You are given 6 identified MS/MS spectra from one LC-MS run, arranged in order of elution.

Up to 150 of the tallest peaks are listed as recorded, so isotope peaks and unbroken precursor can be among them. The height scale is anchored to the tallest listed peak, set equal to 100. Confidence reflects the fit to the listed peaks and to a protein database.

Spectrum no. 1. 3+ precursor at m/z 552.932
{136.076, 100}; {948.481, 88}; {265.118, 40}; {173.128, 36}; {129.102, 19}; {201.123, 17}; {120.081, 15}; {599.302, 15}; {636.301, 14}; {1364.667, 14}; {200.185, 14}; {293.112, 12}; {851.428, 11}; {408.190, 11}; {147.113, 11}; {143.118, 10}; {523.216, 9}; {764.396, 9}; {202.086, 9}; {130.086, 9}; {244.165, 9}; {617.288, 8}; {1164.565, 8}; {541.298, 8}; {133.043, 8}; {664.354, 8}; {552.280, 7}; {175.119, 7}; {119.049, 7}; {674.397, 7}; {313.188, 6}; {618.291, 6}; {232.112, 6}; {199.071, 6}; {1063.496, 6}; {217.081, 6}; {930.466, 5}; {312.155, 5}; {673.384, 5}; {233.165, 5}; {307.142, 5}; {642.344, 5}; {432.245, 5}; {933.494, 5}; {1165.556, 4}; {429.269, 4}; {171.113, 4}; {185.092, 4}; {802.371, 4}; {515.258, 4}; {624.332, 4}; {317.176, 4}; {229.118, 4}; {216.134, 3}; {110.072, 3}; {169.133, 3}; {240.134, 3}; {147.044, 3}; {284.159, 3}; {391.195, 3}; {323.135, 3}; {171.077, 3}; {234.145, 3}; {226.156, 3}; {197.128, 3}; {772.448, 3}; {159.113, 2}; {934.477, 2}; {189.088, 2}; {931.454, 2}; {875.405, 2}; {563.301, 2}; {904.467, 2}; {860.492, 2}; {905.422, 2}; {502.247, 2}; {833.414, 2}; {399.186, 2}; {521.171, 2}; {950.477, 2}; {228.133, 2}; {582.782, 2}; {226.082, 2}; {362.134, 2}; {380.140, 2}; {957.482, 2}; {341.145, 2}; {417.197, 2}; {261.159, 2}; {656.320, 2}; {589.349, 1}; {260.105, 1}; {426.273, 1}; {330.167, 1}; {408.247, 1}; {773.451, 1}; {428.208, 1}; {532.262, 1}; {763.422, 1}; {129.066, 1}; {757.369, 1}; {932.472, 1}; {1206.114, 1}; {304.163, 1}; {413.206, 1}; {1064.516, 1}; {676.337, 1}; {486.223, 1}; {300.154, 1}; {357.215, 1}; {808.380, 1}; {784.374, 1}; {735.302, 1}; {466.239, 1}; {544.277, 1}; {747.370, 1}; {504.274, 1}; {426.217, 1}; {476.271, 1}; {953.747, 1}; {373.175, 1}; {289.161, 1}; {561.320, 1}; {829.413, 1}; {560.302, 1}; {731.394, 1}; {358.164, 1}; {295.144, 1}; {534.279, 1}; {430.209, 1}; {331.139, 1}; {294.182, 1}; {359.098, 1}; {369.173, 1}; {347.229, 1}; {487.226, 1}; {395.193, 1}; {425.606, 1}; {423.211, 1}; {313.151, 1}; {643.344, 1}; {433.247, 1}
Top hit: YESLTDPSKLDTC[+57.0215]K
How sure: high
Calculated mass: 1655.7713 Da
Interpreted peaks:
| m/z | ion |
|---|---|
| 129.102 | y1-H2O |
| 130.086 | y1-NH3 |
| 133.043 | immonium C(cam) |
| 136.076 | immonium Y |
| 147.113 | y1 |
| 173.128 | SL-CO internal |
| 185.092 | PS internal |
| 189.088 | ES-CO internal |
| 199.071 | ES-H2O internal |
| 201.123 | SL internal |
| 216.134 | SK internal |
| 217.081 | ES internal |
| 229.118 | LD internal |
| 265.118 | a2 |
| 293.112 | b2 |
| 307.142 | y2 |
| 312.155 | ESL-H2O internal |
| 313.188 | PSK internal |
| 330.167 | ESL internal |
| 357.215 | KLD internal |
| 362.134 | b3-H2O |
| 380.140 | b3 |
| 408.190 | y3 |
| 417.197 | SLTD internal |
| 426.217 | y7++ |
| 426.273 | PSKL internal |
| 523.216 | y4 |
| 532.262 | y9++ |
| 541.298 | PSKLD internal |
| 582.782 | y10++ |
| 636.301 | y5 |
| 642.344 | PSKLDT internal |
| 643.344 | PSKLDT internal isotope |
| 764.396 | y6 |
| 833.414 | y7-H2O |
| 851.428 | y7 |
| 930.466 | y8-H2O |
| 931.454 | y8-NH3 |
| 948.481 | y8 |
| 1063.496 | y9 |
| 1164.565 | y10 |
| 1364.667 | y12 |
Likely interfering peptide: AVC[+57.0215]VLQGEVK [z=2] - b2 171.113, b4 430.209, y4 432.245, y5 560.302, y6 673.384

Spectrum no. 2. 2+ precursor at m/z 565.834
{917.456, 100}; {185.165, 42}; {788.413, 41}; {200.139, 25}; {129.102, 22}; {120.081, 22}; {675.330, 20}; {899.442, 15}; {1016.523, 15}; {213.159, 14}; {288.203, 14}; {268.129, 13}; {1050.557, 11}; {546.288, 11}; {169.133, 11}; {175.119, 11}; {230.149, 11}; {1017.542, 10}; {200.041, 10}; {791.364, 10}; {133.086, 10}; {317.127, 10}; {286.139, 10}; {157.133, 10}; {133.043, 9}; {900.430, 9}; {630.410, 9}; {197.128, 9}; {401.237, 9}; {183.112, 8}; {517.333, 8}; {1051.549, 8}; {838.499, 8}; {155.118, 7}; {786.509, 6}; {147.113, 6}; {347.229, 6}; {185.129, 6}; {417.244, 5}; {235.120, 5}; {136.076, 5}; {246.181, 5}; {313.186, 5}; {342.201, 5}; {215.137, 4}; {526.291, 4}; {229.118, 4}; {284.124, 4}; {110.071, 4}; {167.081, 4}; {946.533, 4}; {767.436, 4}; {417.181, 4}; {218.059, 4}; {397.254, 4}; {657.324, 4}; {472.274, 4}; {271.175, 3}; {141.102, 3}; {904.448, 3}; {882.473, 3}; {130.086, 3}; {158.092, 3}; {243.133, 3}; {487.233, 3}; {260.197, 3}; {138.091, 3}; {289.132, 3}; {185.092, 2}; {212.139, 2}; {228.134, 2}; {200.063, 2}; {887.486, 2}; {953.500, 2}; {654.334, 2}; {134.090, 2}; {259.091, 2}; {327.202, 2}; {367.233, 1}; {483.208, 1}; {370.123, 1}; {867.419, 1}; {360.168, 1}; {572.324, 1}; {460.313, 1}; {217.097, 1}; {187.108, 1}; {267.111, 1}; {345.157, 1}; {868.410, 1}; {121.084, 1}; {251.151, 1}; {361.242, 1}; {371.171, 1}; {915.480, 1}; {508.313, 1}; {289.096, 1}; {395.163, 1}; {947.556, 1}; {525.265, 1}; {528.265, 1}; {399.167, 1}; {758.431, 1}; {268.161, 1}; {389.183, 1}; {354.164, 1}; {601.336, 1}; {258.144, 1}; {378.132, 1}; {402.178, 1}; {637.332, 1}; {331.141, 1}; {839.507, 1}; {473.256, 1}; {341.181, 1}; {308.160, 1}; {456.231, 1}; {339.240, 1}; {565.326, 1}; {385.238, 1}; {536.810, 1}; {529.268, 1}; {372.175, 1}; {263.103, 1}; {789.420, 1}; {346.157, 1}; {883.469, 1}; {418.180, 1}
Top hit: LAC[+57.0215]GVIGITKV
How sure: fairly high
Calculated mass: 1129.6529 Da; Species: Apis mellifera
Interpreted peaks:
| m/z | ion |
|---|---|
| 133.043 | immonium C(cam) |
| 157.133 | a2 |
| 185.129 | b2 |
| 246.181 | y2 |
| 345.157 | b3 |
| 346.157 | b3 isotope |
| 347.229 | y3 |
| 385.238 | y8-NH3++ |
| 402.178 | b4 |
| 460.313 | y4 |
| 517.333 | y5 |
| 630.410 | y6 |
| 786.509 | y8 |
| 946.533 | y9 |
Likely interfering peptide: NLPSTMPADLQEHIK [z=3] - y1 147.113, b2 228.134, y2 260.197, y3 397.254, y6 767.436, y8 953.500, y9 1050.557

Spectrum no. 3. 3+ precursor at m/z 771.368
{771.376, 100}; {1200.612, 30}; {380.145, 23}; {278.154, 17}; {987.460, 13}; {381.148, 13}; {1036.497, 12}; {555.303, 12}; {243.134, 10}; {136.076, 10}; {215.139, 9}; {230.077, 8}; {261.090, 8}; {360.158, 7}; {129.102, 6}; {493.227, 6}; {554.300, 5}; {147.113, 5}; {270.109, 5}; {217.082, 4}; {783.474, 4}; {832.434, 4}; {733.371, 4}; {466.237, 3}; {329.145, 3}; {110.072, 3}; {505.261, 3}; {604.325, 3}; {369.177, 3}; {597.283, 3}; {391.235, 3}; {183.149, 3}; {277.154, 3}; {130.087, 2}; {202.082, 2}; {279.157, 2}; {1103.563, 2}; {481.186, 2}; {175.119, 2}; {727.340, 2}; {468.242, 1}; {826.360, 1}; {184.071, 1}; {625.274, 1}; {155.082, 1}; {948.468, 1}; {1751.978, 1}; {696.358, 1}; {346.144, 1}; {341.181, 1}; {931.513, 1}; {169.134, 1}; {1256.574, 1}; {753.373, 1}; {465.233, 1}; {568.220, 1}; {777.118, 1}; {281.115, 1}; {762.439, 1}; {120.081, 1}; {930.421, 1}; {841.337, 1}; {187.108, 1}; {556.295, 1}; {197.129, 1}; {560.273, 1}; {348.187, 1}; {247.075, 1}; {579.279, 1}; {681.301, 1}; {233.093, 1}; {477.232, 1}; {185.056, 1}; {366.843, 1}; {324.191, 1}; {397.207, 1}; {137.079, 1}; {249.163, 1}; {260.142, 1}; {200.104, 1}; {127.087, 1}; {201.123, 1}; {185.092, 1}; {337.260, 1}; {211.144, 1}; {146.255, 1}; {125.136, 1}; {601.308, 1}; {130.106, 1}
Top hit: NDVGPISPMHDIPLYADESNK
How sure: fairly high
Calculated mass: 2311.0791 Da; Species: Apis mellifera
Interpreted peaks:
| m/z | ion |
|---|---|
| 110.072 | immonium H |
| 129.102 | y1-H2O |
| 130.087 | y1-NH3 |
| 130.106 | y1-H2O isotope |
| 136.076 | immonium Y |
| 137.079 | immonium Y isotope |
| 147.113 | y1 |
| 202.082 | a2 |
| 230.077 | b2 |
| 329.145 | b3 |
| 348.187 | y3 |
| 477.232 | y4 |
| 579.279 | b6-NH3 |
| 826.360 | y7 |
| 1036.497 | y9 |
Likely interfering peptide: EIVPGDVVEVSVGDK [z=2] - b2 243.134, y5 505.261, y7 733.371, y9 931.513, y11 1103.563, y12 1200.612

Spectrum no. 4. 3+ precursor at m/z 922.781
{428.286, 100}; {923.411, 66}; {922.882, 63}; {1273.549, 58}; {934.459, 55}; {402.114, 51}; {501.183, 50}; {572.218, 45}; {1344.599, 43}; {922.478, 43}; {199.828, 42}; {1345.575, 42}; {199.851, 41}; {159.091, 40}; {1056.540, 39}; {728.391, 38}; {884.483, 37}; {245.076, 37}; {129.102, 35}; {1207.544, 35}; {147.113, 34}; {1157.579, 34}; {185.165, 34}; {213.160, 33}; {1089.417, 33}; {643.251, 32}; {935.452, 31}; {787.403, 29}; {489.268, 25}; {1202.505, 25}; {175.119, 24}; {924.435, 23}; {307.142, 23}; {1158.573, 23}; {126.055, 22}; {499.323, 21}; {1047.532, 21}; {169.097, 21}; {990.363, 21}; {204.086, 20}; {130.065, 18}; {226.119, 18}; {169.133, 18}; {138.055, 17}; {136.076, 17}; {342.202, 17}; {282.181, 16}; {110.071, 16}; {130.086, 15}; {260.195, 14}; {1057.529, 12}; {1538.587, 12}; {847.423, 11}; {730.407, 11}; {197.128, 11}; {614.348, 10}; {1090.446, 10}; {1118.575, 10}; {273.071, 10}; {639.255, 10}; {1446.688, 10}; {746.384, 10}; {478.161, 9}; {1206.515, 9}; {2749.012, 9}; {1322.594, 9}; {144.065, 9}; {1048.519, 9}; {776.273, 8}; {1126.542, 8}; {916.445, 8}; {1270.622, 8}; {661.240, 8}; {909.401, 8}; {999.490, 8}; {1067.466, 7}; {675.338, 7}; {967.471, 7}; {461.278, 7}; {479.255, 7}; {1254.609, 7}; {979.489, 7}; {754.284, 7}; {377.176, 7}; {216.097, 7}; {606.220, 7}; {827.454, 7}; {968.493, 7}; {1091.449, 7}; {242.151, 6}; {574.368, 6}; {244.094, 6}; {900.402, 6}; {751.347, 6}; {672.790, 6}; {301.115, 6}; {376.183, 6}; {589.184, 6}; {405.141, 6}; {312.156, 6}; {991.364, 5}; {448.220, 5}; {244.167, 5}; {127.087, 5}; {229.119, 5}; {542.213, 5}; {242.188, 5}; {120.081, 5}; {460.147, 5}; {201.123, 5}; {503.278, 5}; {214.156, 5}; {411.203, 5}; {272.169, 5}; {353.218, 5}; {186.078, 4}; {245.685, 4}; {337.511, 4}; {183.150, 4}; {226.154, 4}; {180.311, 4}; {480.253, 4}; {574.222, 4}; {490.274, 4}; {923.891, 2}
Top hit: IVEFLQSM[+15.9949]NEISAMTGDGVNDAPALK
How sure: fairly high
Calculated mass: 2765.3252 Da; Species: Apis mellifera
Interpreted peaks:
| m/z | ion |
|---|---|
| 120.081 | immonium F |
| 129.102 | y1-H2O |
| 130.086 | y1-NH3 |
| 147.113 | y1 |
| 185.165 | a2 |
| 213.160 | b2 |
| 260.195 | y2 |
| 282.181 | PAL internal |
| 301.115 | NDA internal |
| 342.202 | b3 |
| 353.218 | APAL internal |
| 376.183 | VEF internal |
| 405.141 | MTGD internal |
| 428.286 | y4 |
| 461.278 | a4 |
| 478.161 | SM[+15.9949]NE internal |
| 489.268 | b4 |
| 490.274 | b4 isotope |
| 499.323 | y5 |
| 614.348 | y6 |
| 728.391 | y7 |
| 730.407 | b6 |
| 827.454 | y8 |
| 884.483 | y9 |
| 1056.540 | y11 |
| 1157.579 | y12 |
| 1158.573 | y12 isotope |
| 1446.688 | y15 |
Likely interfering peptide: QISGVDDQGWC[+57.0215]GASWAISTAQVASDR [z=3] - y1 175.119, b2 242.151, y3 377.176, y6 675.338, y8 847.423, b9 900.402, y9 934.459, y11 1118.575

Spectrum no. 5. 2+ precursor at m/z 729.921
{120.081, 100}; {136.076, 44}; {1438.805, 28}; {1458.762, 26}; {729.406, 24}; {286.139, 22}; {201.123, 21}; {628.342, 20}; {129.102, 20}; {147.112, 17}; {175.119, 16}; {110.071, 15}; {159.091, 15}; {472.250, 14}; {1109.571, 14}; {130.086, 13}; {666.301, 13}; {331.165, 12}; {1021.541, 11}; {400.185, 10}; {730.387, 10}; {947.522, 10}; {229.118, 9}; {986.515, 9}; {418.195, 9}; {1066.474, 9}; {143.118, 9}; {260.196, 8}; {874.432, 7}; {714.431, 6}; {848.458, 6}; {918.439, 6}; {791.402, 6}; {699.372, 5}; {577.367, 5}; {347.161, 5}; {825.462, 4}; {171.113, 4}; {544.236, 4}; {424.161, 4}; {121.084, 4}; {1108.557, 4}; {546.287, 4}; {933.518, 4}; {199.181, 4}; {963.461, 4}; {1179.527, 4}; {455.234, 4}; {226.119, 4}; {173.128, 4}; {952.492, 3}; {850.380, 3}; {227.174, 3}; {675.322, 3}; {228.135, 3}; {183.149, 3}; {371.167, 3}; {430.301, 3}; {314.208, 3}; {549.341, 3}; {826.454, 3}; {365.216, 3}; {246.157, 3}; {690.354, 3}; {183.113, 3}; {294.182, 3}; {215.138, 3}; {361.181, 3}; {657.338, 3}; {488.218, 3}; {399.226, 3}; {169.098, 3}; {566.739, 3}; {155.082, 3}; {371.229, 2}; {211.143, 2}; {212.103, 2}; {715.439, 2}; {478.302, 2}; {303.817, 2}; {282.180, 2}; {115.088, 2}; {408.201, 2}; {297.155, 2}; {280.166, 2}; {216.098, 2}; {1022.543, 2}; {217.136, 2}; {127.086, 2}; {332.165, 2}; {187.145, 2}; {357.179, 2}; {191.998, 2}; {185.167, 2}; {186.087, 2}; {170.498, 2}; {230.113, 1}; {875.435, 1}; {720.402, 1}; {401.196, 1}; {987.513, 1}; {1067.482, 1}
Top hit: GLDILVNNAAIAFK
How sure: high
Calculated mass: 1457.8242 Da; Species: Apis mellifera
Interpreted peaks:
| m/z | ion |
|---|---|
| 120.081 | immonium F |
| 121.084 | immonium F isotope |
| 129.102 | y1-H2O |
| 130.086 | y1-NH3 |
| 143.118 | a2 |
| 147.112 | y1 |
| 171.113 | b2 |
| 286.139 | b3 |
| 294.182 | y2 |
| 365.216 | y3 |
| 371.167 | NNAA internal |
| 371.229 | a4 |
| 399.226 | b4 |
| 478.302 | y4 |
| 549.341 | y5 |
| 848.458 | y8 |
| 947.522 | y9 |

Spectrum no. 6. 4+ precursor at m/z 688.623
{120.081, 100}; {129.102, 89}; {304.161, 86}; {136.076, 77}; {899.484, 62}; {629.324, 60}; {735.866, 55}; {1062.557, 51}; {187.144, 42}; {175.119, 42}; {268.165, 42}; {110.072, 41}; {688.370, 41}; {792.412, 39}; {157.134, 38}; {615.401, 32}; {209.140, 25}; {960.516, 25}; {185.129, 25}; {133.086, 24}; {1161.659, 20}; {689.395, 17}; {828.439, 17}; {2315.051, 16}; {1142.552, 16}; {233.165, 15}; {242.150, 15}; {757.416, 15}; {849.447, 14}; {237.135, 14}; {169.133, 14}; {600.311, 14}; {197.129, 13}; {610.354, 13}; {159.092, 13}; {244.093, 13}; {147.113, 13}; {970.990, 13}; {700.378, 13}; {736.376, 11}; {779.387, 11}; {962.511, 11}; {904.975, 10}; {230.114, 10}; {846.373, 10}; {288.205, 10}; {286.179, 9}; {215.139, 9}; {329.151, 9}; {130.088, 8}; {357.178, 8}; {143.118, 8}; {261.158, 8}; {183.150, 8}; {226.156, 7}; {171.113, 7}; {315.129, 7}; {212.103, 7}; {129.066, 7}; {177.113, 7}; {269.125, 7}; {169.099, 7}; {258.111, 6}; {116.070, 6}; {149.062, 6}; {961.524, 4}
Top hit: IATLQTLADQLIAAEHYAAKPIDER
How sure: high
Calculated mass: 2750.4603 Da; Species: Apis mellifera
Interpreted peaks:
| m/z | ion |
|---|---|
| 110.072 | immonium H |
| 136.076 | immonium Y |
| 157.134 | a2 |
| 175.119 | y1 |
| 185.129 | b2 |
| 187.144 | TL-CO internal |
| 197.129 | TL-H2O internal |
| 212.103 | QT-H2O internal |
| 215.139 | TL internal |
| 226.156 | KP internal |
| 230.114 | QT internal |
| 242.150 | LQ internal |
| 244.093 | DQ internal |
| 268.165 | b3-H2O |
| 286.179 | b3 |
| 304.161 | y2 |
| 315.129 | ADQ internal |
| 357.178 | DQL internal |
| 600.311 | y10++ |
| 610.354 | b6-H2O |
| 629.324 | y5 |
| 735.866 | y13++ |
| 757.416 | y6 |
| 792.412 | y14++ |
| 899.484 | y8 |
| 962.511 | b18++ |
| 1062.557 | y9 |

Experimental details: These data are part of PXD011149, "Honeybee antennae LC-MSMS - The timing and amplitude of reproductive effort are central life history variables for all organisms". Species sampled: Apis mellifera. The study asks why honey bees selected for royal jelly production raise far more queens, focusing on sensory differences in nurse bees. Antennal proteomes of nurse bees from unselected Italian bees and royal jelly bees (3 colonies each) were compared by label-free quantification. The sample was digested using trypsin. Which instrument? Q Exactive.